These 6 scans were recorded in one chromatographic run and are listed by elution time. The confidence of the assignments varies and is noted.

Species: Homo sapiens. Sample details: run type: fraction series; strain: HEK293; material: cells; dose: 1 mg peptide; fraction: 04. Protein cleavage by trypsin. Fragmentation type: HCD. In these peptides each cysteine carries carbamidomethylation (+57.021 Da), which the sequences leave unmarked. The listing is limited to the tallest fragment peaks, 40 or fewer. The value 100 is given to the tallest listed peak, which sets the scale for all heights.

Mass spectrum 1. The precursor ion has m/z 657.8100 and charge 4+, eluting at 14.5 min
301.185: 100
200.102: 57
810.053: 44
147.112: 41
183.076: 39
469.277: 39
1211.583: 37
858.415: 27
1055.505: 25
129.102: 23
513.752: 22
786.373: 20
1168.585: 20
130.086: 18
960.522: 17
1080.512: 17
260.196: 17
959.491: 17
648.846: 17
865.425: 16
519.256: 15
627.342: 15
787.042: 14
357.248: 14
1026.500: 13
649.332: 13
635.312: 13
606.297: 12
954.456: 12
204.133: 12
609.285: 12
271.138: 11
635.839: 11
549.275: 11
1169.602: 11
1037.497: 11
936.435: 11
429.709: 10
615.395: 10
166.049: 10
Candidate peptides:
1. AQASGSAHSTPNLGHPEDSGVSAPAPGK as its M+1 isotope	0.50
2. AQASGSAHSTPN(+0.98)LGHPEDSGVSAPAPGK	0.40
Labelled peaks (top candidate): y1 at 147.112, y2 at 204.133, y3 at 301.185, y5 at 469.277, y7 at 627.342, y13 at 1211.583, y13^2+ at 606.297, y18^2+ at 865.425, y25^3+ at 786.373, y26^3+ at 810.053, b2 at 200.102, b3 at 271.138, y1-H2O at 129.102, y1-NH3 at 130.086, b2-NH3 at 183.076

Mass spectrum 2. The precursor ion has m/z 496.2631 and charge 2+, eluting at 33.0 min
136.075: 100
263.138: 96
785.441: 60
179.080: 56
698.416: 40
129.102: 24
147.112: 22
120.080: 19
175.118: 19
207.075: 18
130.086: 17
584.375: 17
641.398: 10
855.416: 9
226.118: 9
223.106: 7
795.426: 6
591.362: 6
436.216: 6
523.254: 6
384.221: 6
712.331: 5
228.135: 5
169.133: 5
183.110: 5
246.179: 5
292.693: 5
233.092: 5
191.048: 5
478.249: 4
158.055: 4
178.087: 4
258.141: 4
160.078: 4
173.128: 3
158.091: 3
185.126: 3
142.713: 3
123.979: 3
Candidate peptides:
1. (+43.01)-YSGGPQIVK	0.99
Labelled peaks: y1 at 147.112, y2 at 246.179, y5 at 584.375, y5^2+ at 292.693, y6 at 641.398, y7 at 698.416, y8 at 785.441, b1 at 207.075, y1-H2O at 129.102, y1-NH3 at 130.086, y8-H2O^2+ at 384.221, a1 at 179.080, PQ internal at 226.118, imm Y at 136.075

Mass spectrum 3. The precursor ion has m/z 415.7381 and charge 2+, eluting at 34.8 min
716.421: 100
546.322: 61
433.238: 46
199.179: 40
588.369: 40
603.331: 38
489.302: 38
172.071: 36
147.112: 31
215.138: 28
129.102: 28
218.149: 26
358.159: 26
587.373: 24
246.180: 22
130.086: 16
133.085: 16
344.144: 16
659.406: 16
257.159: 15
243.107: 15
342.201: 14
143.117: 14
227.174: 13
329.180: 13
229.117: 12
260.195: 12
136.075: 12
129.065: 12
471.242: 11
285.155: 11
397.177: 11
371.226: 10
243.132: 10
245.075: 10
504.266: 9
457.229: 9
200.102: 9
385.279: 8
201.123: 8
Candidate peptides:
1. (+43.01)-AGAVSALAK	0.99
Labelled peaks: y1 at 147.112, y2 at 218.149, y5 at 489.302, y6 at 588.369, y7 at 659.406, y8 at 716.421, b2 at 172.071, b3 at 243.107, y1-H2O at 129.102, y1-NH3 at 130.086, y2-NH3 at 201.123, AVSA internal at 329.180, VSAL internal at 371.226

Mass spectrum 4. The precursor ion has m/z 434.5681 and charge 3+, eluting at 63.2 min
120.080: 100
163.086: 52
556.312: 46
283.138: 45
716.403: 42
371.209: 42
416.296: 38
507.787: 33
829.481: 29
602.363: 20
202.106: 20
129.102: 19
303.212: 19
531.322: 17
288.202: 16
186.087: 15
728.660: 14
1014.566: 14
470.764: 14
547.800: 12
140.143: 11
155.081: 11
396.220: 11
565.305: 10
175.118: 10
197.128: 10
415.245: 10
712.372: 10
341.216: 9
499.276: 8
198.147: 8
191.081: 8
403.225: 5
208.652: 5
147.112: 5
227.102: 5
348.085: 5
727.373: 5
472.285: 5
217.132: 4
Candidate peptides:
1. (+43.01)-FPGQLNADLRK	0.99
Labelled peaks: y1 at 147.112, y2 at 303.212, y3 at 416.296, y3^2+ at 208.652, y4 at 531.322, y5 at 602.363, y6 at 716.403, y7 at 829.481, y7^2+ at 415.245, y9 at 1014.566, y9^2+ at 507.787, y10^2+ at 556.312, y10^3+ at 371.209, b1 at 191.081, y1-H2O at 129.102, y8-NH3^2+ at 470.764, y9-NH3^2+ at 499.276, y10-NH3^2+ at 547.800, a1 at 163.086, PG internal at 155.081, GQ internal at 186.087, PGQ internal at 283.138, PGQL internal at 396.220, imm F at 120.080

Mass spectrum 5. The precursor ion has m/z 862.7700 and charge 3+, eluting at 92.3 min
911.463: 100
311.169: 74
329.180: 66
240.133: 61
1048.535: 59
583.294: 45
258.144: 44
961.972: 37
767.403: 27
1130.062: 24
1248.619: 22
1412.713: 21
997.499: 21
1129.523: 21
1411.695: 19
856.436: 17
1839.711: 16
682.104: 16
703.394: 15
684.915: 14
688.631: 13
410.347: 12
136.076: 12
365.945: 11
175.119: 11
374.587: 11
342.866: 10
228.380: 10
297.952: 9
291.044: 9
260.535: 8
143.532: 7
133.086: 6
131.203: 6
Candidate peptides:
1. (+43.01)-LTAYTATPEAIYGTSHVAISPSHR	0.90
Labelled peaks: y1 at 175.119, y5 at 583.294, y7 at 767.403, y12 at 1248.619, y13 at 1411.695, y17^2+ at 911.463, y18^2+ at 961.972, y19^2+ at 997.499, b2 at 258.144, b3 at 329.180, b2-H2O at 240.133, b3-H2O at 311.169, imm Y at 136.076

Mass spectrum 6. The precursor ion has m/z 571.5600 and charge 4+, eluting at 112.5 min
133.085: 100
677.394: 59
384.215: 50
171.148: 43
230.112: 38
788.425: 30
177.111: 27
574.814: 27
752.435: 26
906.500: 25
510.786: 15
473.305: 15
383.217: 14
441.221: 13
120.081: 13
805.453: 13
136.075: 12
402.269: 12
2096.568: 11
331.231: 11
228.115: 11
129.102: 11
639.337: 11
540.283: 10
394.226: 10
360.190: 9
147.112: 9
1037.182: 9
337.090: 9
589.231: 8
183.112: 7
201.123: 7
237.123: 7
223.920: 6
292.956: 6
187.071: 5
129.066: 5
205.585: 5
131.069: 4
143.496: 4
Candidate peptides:
1. VVGFHVLGPNAGEVTQGFAAALK as its M+1 isotope	0.90
Labelled peaks: y1 at 147.112, y3 at 331.231, y4 at 402.269, y5 at 473.305, y7 at 677.394, y8 at 805.453, y9 at 906.500, b5 at 540.283, b7 at 752.435, b10^2+ at 510.786, b12^2+ at 574.814, b13^2+ at 639.337, y1-H2O at 129.102, y8-NH3 at 788.425, a2 at 171.148, AG internal at 129.066, VT-H2O internal at 183.112, GE internal at 187.071, VT internal at 201.123, TQ internal at 230.112, VGFH internal at 441.221, imm F at 120.081